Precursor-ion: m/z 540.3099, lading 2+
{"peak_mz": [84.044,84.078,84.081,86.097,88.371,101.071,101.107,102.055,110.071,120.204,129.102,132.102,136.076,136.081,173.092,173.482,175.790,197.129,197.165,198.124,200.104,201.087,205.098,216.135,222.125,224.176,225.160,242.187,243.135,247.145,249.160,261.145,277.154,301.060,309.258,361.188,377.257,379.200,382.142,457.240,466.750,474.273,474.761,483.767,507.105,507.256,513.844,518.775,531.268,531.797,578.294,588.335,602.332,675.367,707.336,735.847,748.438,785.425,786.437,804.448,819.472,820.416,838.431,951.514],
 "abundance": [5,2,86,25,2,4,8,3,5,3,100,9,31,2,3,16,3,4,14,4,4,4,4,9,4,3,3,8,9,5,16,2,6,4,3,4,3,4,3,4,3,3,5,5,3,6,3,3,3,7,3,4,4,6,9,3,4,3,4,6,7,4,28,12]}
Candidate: KIYSKQAEL - high
Modified residues: none | Formula: C49H82N12O15 | Calculated mass: 1078.6023 Da | Precursor mass error: +2.8 ppm | Intensity explained: 52% | Bonds covered: 7 of 8 | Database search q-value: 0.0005 | Measured neutral mass: 1078.605 Da
Identified fragments: y1 (132.102); y2 (261.145); y5 (588.335); y6 (675.367); y7 (838.431); y8 (951.514); b2 (242.187); b6 (748.438); b7 (819.472); b8++ (474.761); y2-H2O (243.135); y7-H2O (820.416); b2-H2O (224.176); b2-NH3 (225.160); b4-H2O (474.273); a1 (101.107); a3 (377.257); precursor-NH3++ (531.797); int. YSK-H2O (361.188); int. YSK (379.200); int. KQAE (457.240); int. YSKQ (507.256); imm E-H2O (84.044); imm K-NH3 (84.081); imm L/I (86.097); imm Q (101.071); imm E (102.055); imm Y (136.076)

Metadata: organism=Homo sapiens. The sample: run type: fraction series; strain: SK-N-MC expressing HLA-A*02:01; material: cells; health: Ewing sarcoma; treatment: interferon gamma; dose: 100 IU/mL; time: 24 h; extract: HLA class I peptides (bb7.2 immunoprecipitation); fraction: 2. These peptides were analyzed without prior protease digestion. The instrument was Orbitrap Fusion, and the fragmentation method was HCD.